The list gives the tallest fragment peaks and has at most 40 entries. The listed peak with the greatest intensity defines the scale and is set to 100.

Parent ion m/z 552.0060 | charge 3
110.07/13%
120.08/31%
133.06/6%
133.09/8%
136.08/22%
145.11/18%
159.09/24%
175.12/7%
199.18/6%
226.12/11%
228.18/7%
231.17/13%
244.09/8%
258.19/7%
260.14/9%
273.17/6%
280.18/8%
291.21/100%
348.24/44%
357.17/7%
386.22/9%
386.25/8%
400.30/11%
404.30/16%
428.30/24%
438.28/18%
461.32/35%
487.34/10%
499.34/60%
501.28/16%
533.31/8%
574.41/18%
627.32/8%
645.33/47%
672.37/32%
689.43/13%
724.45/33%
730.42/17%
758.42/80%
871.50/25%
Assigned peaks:
  291.21 y1+ +K(+144.10)
  348.24 y2+ +G
  461.32 y3+ +L
  574.41 y4+ +L
  689.43 y5+ +D
  258.19 b1+ +(+144.10)-L
  428.30 b3+ +GI
  499.34 b4+ +A
  724.45 b6+ +PQ
  400.30 a3+
  226.12 int. PQ
  244.09 int. QD
  357.17 int. IQD
  145.11 tag ion
What it could be:
1. (+144.10)-LGIAPQIQDLLGK(+144.10): 90%
Mods: an iTRAQ 4-plex tag on the N-terminus and an iTRAQ 4-plex tag on K13
Mass error: -6.5 ppm
Intensity explained: 46%
Bond coverage: 9 of 12
Stretches of unproven order: G2-I3, P5-Q6, I7-Q8

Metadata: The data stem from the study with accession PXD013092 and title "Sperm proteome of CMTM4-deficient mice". Material from Mus musculus was analysed. Sample conditions: material: sperm; itraq mix: Cmtm4 knockout and wild type. The digest was prepared with trypsin. Mass spectrometer: Q Exactive.